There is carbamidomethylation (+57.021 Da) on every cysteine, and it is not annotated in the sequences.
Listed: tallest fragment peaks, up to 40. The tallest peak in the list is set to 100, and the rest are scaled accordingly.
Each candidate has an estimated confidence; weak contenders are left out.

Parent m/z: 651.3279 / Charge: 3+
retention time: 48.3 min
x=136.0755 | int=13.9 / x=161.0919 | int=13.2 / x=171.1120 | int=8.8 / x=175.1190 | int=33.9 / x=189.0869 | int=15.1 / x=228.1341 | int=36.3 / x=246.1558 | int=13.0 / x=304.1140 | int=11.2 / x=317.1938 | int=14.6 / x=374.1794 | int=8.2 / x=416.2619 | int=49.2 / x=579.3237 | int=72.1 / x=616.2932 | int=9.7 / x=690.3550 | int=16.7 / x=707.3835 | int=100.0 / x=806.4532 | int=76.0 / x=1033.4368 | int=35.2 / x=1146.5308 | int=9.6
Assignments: imm(Y) 136.0755 | a2 161.0919 | VA internal 171.1120 | y1 175.1190 | b2 189.0869 | VQ internal 228.1341 | y2 246.1558 | b3 304.1140 | y3 317.1938 | y4 416.2619 | y5 579.3237 | y6-NH3 690.3550 | y6 707.3835 | y7 806.4532 | b10 1033.4368 | b11 1146.5308
Best candidate: TSDVQKGDDSIVQYVAAR 0.99
Modifications: none; Calculated monoisotopic mass: 1950.9647 Da; Error: -1.4 ppm; Bonds covered: 10 of 17; Neutral mass: 1950.962 Da; Order taken from the database: T1-S2, V4-S10

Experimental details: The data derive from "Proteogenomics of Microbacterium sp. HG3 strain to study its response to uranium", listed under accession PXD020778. The sample was prepared from Microbacterium sp. Sample conditions: strain: HG3. Protein cleavage by trypsin. MS/MS acquired on Q Exactive HF.